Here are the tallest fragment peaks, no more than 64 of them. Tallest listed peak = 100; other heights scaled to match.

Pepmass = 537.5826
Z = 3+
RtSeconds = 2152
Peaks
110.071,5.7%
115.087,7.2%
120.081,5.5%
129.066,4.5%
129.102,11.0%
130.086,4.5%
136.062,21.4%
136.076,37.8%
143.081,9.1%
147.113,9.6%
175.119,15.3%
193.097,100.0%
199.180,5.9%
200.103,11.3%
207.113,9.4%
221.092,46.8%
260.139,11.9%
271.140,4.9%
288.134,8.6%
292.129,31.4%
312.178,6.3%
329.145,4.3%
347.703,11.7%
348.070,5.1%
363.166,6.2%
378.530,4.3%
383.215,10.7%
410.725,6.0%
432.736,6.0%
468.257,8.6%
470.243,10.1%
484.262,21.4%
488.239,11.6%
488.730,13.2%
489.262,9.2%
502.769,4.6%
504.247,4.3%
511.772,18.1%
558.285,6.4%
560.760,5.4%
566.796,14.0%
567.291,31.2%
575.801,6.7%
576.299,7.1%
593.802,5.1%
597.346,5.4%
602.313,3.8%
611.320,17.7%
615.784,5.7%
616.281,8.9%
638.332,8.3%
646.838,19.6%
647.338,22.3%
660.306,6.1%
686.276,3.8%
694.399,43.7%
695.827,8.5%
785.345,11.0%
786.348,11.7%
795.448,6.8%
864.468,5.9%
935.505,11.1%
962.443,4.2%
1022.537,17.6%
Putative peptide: GYAAQSAS[Phospho]TPLTAHR
Certainty: moderate, 80%
Alternatives: GYAAQSAST[Phospho]PLTAHR, very weak, 15%
Positional isomers that this scan does not fully resolve.
Protein's organism: Pseudomonas aeruginosa
Precursor neutral mass: 1609.726 Da
Peaks accounted for (best match): 175.12: y1+, 312.18: y2+, 383.22: y3+, 484.26: y4+, 597.35: y5+, 694.40: y6+, 347.70: y6++, 795.45: y7+, 962.44: y8+, 560.76: y10++, 660.31: y12++, 695.83: y13++, 221.09: b2+, 292.13: b3+, 363.17: b4+, 864.47: y8-H3PO4+, 432.74: y8-H3PO4++, 935.51: y9-H3PO4+, 468.26: y9-H3PO4++, 1022.54: y10-H3PO4+, 511.77: y10-H3PO4++, 575.80: y11-H3PO4++, 615.78: y11-H2O++, 616.28: y11-NH3++, 611.32: y12-H3PO4++, 646.84: y13-H3PO4++, 193.10: a2+, 115.09: internal AA-CO, 143.08: internal AA, 200.10: internal AQ, 271.14: internal AAQ, 110.07: immonium H, 136.08: immonium Y, 576.30: y11-H3PO4++ 13C, 647.34: y13-H3PO4++ 13C

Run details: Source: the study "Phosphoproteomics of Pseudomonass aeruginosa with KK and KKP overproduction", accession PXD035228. Species sampled: Pseudomonas aeruginosa PAO1. Sample details: strain: PAO1; genotype: overexpression of pfkA-pfkB-pfpC (KKP) from pHERD20T; treatment: L-arabinose induction; medium: LB with ampicillin. The enzyme used for digestion was trypsin. For these measurements the instrument was Q Exactive HF and fragmentation was done by HCD.